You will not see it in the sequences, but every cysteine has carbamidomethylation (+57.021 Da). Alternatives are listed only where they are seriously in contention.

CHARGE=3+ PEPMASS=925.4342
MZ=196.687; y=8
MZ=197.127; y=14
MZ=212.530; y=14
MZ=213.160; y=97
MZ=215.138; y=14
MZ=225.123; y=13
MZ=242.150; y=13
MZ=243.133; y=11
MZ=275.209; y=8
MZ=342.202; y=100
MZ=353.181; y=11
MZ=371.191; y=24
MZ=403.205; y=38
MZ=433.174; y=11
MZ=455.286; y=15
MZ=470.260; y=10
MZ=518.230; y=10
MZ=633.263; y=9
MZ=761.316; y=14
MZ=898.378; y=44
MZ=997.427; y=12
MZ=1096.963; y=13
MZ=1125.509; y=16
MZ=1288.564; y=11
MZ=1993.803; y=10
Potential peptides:
1) VIELQPTPYGDCLYNLHQDDNNR (99%)
Molecular formula: C119H180N34O41S
Theoretical neutral mass: 2773.2766 Da
Intensity explained: 86%
Measured neutral mass: 2773.281 Da
Residues the ladder does not order: V1-I2, Q5-T7, P8-L13, N15-L16, N21-R23
Labelled peaks:
- y3+, 403.205
- y4+, 518.230
- y5+, 633.263
- y6+, 761.316
- y7+, 898.378
- y9+, 1125.509
- y10+, 1288.564
- y16++, 997.427
- b2+, 213.160
- b3+, 342.202
- b4+, 455.286
- internal-IE-CO, 215.138
- internal-IE-H2O, 225.123
- internal-LQ, 242.150
- internal-IE, 243.133
- internal-ELQ-H2O, 353.181
- internal-ELQ, 371.191
- internal-PYGD, 433.174

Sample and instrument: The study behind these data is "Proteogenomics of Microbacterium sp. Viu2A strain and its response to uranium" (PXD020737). Derived from Microbacterium sp. Sample conditions: strain: Viu2A. enzyme=trypsin. Note that the instrument was Q Exactive HF.